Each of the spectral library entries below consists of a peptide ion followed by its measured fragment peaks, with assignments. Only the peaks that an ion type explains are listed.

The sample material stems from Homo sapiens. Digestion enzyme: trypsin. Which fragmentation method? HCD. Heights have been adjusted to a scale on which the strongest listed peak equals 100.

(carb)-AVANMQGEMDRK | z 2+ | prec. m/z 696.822
1179.52 (57) "y(10)"
1162.50 (16) "y(10)-NH3"
1108.48 (68) "y(9)"
1091.46 (24) "y(9)-NH3"
994.44 (46) "y(8)"
977.42 (8) "y(8)-NH3"
863.40 (63) "y(7)"
846.37 (16) "y(7)-NH3"
735.35 (80) "y(6)"
688.31 (13) "p-NH3 2+"
678.32 (12) "y(5)"
640.31 (17) "y(11) 2+ isotope"
639.80 (16) "y(11) 2+"
590.26 (29) "y(10) 2+"
549.28 (19) "y(4)"
530.24 (18) "b(5)"
497.73 (9) "y(8) 2+"
399.20 (23) "b(4)"
303.21 (37) "y(2)"
285.16 (65) "b(3)"
260.11 (8) "int MQ"
214.12 (100) "b(2)"
186.12 (17) "a(2)"
186.09 (18) "int AN"
171.11 (22) "int VA"
147.11 (18) "y(1)"
143.12 (19) "int VA-CO"
130.09 (8) "y(1)-NH3"
129.10 (33) "y(1)-H2O"
115.05 (21) "b(1)"
101.07 (12) "Q immonium"
Confidence: firm

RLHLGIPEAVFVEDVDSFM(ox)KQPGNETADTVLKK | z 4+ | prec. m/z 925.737
1307.64 (19) "y(23) 2+"
1272.68 (46) "y(12)"
1234.12 (13) "y(22) 2+"
1233.71 (5) "b(11)"
1214.62 (12) "b(21) 2+"
1184.57 (23) "y(21) 2+"
1176.07 (13) "y(21)-NH3 2+"
1120.05 (22) "y(20) 2+"
1118.60 (5) "y(10)"
1086.65 (35) "b(10)"
1062.55 (10) "y(19) 2+"
1013.00 (25) "y(18) 2+"
987.58 (23) "b(9)"
955.49 (15) "y(17) 2+"
916.54 (12) "b(8)"
875.52 (15) "y(8)"
838.46 (7) "b(15) 2+"
789.43 (20) "b(14) 2+ isotope"
788.93 (17) "b(14) 2+"
731.41 (13) "b(13) 2+"
690.44 (91) "b(6)"
666.89 (25) "b(12) 2+"
662.45 (16) "a(6)"
636.85 (35) "y(12) 2+"
617.36 (51) "b(11) 2+"
588.41 (15) "y(5)"
577.36 (7) "b(5)"
543.83 (81) "b(10) 2+"
520.33 (5) "b(4)"
494.29 (100) "b(9) 2+"
458.77 (27) "b(8) 2+"
397.21 (6) "int GIPE"
298.14 (34) "int PEA"
275.21 (5) "y(2)"
247.15 (7) "int VF"
242.19 (5) "int LK"
227.10 (6) "int PE"
219.15 (5) "int VF-CO"
129.10 (13) "y(1)-H2O"
120.08 (20) "F immonium"
Confidence: firm

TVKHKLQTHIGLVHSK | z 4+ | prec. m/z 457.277
753.47 (17) "y(7)"
749.44 (17) "y(13) 2+"
728.45 (8) "b(13) 2+"
680.91 (22) "y(12) 2+"
678.91 (15) "b(12) 2+"
640.38 (77) "y(6)"
622.37 (23) "b(11) 2+"
583.36 (5) "y(5)"
575.69 (6) "y(15) 3+"
551.82 (16) "y(10)-NH3 2+"
542.66 (27) "y(14) 3+"
537.32 (95) "b(9) 2+"
531.65 (6) "b(14) 3+"
528.31 (7) "b(9)-H2O 2+"
499.97 (38) "y(13) 3+"
470.28 (8) "y(4)"
453.02 (10) "p-NH3 4+"
452.78 (19) "p-H2O 4+"
448.27 (8) "b(4)-H2O"
415.25 (8) "b(11) 3+"
407.25 (25) "int GLVH"
379.25 (5) "int HKL"
371.21 (38) "y(3)"
353.20 (16) "y(3)-H2O"
266.16 (15) "int KH"
237.14 (7) "int VH"
234.15 (28) "y(2)"
225.10 (17) "int HS"
201.13 (17) "b(2)"
173.13 (100) "a(2)"
147.11 (9) "y(1)"
130.09 (7) "y(1)-NH3"
129.10 (72) "y(1)-H2O"
110.07 (89) "H immonium"
Confidence: firm